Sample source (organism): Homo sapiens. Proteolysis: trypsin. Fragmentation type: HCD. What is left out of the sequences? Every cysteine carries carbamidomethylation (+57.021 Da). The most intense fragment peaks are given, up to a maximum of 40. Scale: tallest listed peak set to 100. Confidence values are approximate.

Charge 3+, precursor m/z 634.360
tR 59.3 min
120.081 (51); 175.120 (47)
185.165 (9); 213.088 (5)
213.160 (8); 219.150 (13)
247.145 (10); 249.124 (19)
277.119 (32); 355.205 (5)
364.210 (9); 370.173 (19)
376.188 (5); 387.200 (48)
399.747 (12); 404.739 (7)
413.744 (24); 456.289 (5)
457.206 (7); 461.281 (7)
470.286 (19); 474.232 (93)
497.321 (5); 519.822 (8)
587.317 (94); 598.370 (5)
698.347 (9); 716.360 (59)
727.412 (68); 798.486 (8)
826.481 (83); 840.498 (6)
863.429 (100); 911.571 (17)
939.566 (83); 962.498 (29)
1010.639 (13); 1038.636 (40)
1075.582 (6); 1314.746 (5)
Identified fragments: 863.429: y7, 587.317: y5, 474.232: y4, 939.566: b8, 826.481: b7, 727.412: b6, 716.360: y6, 120.081: imm. F, 387.200: y3, 175.120: y1, 1038.636: b9, 277.119: int(FE), 962.498: y8, 413.744: b7^2, 249.124: int(FE-CO), 470.286: b8^2, 370.173: y3-NH3, 911.571: a8, 1010.639: a9, 219.150: int(VF-CO), 247.145: int(VF), 185.165: int(VL-CO), 698.347: y6-H2O, 364.210: b6^2, 213.160: int(VL), 798.486: a7, 519.822: b9^2, 461.281: b8-H2O^2, 457.206: y4-NH3, 404.739: b7-H2O^2, 1075.582: y9, 1314.746: b11, 213.088: int(PD), 376.188: int(VFE), 355.205: b6-H2O^2, 497.321: b4, 598.370: b5
Candidate: VRQLTEVLVFELSPDR
Posterior probability: 0.90
Protein's organism: Homo sapiens